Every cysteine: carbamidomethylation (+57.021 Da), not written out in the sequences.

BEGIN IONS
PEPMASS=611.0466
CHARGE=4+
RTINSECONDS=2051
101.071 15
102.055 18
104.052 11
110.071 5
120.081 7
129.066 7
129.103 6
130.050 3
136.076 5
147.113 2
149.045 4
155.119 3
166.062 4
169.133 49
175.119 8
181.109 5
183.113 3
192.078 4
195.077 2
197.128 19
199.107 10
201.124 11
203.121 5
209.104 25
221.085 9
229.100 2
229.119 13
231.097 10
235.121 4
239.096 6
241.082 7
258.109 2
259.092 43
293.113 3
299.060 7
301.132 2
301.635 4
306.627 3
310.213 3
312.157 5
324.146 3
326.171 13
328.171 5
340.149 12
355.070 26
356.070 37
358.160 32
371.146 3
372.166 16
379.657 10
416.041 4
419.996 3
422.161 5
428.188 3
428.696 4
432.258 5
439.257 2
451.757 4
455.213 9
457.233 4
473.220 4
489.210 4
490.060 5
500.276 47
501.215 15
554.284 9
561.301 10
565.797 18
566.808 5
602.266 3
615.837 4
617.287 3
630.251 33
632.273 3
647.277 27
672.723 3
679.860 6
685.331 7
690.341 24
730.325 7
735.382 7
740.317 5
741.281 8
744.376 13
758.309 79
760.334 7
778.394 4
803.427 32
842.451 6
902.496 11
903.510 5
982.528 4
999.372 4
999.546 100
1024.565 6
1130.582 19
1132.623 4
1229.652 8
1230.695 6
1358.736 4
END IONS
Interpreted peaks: y1 +R (175.119); y3 +KE (432.258); y4 +E (561.301); y5 +E (690.341); y6 +L (803.427); y7 +V (902.496); y7 2+ (451.757); y8 +P (999.546); y8 2+ (500.276); y9 +M (1130.582); y9 2+ (565.797); y10 +V (1229.652); y11 2+ +E (679.860); y12 2+ +E (744.376); b2 +AH (209.104); b3 +Y (372.166); b4 +E (501.215); b5 +E (630.251); b6 +Q (758.309); b6 2+ (379.657); b7 2+ +P (428.188); y8-NH3 (982.528); b5-H2O 2+ (306.627); b6-NH3 (741.281); b6-NH3 2+ (371.146); a2 (181.109); internal PV-CO (169.133); internal PV (197.128); internal VE-CO (201.124); internal MP (229.100); internal VE (229.119); internal EE-CO (231.097); internal EE-H2O (241.082); internal EQ (258.109); internal EE (259.092); internal YE (293.113); internal HY (301.132); internal PVL (310.213); internal PVE (326.171); internal VMP (328.171); internal VEE-H2O (340.149); internal VEE (358.160); internal PVLE (439.257); internal PVEE (455.213); internal VEEV (457.233); internal PVEEV (554.284); imm Q (101.071); imm E (102.055); imm M (104.052); imm H (110.071); imm Y (136.076)
Best candidate: AHYEEQPVEEVMPVLEEKER
Match confidence: 99%
Modifications: none; Chemical formula: C106H165N27O37S; Precursor error: -0.3 ppm; Matched intensity: 72%; Bonds covered: 17 of 19; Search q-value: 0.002; Protein: Staphylococcal nuclease domain-containing protein 1 (SND1, Q7KZF4); Protein's organism: Homo sapiens; Neutral mass: 2440.157 Da; Specificity: one end was not made by the enzyme; Residues the ladder does not order: A1-H2, K18-E19

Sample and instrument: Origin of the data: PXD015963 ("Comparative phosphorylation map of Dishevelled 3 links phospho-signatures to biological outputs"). Derived from Homo sapiens. Recorded for this sample: strain: HEK293T; material: cells, anti-FLAG immunoprecipitate (DVL3 gel band); genotype: FLAG-DVL3 overexpression; treatment: TTBK2 co-expression; extract: TiO2 phosphopeptide enrichment. The protease used was trypsin. Recorded with HCD fragmentation (instrument: LTQ Orbitrap Elite).